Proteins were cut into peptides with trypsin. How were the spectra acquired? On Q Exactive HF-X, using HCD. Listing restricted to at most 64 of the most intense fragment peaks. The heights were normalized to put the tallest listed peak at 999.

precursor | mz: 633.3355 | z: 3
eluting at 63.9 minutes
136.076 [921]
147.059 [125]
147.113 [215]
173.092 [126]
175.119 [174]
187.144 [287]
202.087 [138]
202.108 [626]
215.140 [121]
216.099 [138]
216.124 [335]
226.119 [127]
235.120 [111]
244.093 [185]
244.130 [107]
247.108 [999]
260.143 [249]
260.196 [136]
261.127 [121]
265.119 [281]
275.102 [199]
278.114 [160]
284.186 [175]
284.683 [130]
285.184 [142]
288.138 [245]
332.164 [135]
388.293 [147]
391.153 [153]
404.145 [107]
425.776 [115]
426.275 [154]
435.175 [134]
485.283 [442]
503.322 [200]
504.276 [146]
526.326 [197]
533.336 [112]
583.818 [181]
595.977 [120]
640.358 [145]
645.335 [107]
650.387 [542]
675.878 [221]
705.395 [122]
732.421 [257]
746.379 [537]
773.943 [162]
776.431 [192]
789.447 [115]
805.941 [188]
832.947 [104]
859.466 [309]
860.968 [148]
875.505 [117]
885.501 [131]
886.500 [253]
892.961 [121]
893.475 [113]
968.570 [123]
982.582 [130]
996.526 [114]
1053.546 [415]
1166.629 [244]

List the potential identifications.
IC[+71.0371]M[+15.9949]LAILGHITQENVR
Estimated confidence: 90%
Close rivals: none in contention

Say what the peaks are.
y1 at 175.119, a2 at 260.143, b2 at 288.138, internal M[+15.9949]LA at 332.164, b3 at 435.175, y10++ at 583.818, y11++ at 640.358, y5 at 645.335, y12++ at 675.878, y13++ at 732.421, y6 at 746.379, y14-CH4SO++ at 773.943, y14++ at 805.941, y7 at 859.466, y15-CH4SO++ at 860.968, y15++ at 892.961, y8 at 996.526, y9 at 1053.546, y10 at 1166.629

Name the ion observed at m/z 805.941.
m/z 805.941 represents y14++, namely the last 14 residues (MLAILGHITQENVR), charge 2+.

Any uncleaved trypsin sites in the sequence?
No, none.